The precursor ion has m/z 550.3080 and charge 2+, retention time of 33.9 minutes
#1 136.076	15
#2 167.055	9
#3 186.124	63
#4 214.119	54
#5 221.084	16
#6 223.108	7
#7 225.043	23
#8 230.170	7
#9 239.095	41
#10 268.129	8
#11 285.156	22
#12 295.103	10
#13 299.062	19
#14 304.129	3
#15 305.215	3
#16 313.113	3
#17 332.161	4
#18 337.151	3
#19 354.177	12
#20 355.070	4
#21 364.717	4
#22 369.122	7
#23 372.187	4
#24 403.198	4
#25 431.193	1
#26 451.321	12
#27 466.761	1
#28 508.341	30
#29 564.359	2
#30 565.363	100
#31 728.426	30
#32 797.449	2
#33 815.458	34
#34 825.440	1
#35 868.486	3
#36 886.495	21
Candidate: NVASYGGK[TMTpro]
Posterior probability: 0.99
Also possible: nothing close
Modified residues: a TMTpro tag on K8; Molecular formula: C42[13C]7H79N11[15N]2O15; Monoisotopic mass: 1098.5994 Da; Intensity explained: 72%; Bonds covered: 6 of 7; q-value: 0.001; Protein: Outer membrane protein beta-barrel domain-containing protein (Bd3340, Q6MI35); Protein's organism: Bdellovibrio bacteriovorus; Measured neutral mass: 1098.601 Da; Stretches of unproven order: N1-V2
Peak annotations:
#1 136.076	15 [imm Y]
#2 167.055	9 [unassigned]
#3 186.124	63 [a2]
#4 214.119	54 [b2]
#5 221.084	16 [unassigned]
#6 223.108	7 [unassigned]
#7 225.043	23 [unassigned]
#8 230.170	7 [unassigned]
#9 239.095	41 [unassigned]
#10 268.129	8 [b3-NH3]
#11 285.156	22 [b3]
#12 295.103	10 [unassigned]
#13 299.062	19 [unassigned]
#14 304.129	3 [unassigned]
#15 305.215	3 [cleaved tag]
#16 313.113	3 [unassigned]
#17 332.161	4 [unassigned]
#18 337.151	3 [unassigned]
#19 354.177	12 [b4-H2O]
#20 355.070	4 [unassigned]
#21 364.717	4 [y4++]
#22 369.122	7 [unassigned]
#23 372.187	4 [b4]
#24 403.198	4 [unassigned]
#25 431.193	1 [unassigned]
#26 451.321	12 [y1]
#27 466.761	1 [unassigned]
#28 508.341	30 [y2]
#29 564.359	2 [unassigned]
#30 565.363	100 [y3]
#31 728.426	30 [y4]
#32 797.449	2 [y5-H2O]
#33 815.458	34 [y5]
#34 825.440	1 [unassigned]
#35 868.486	3 [y6-H2O]
#36 886.495	21 [y6]

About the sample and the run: Cleaved with trypsin. Recorded on Orbitrap Fusion Lumos.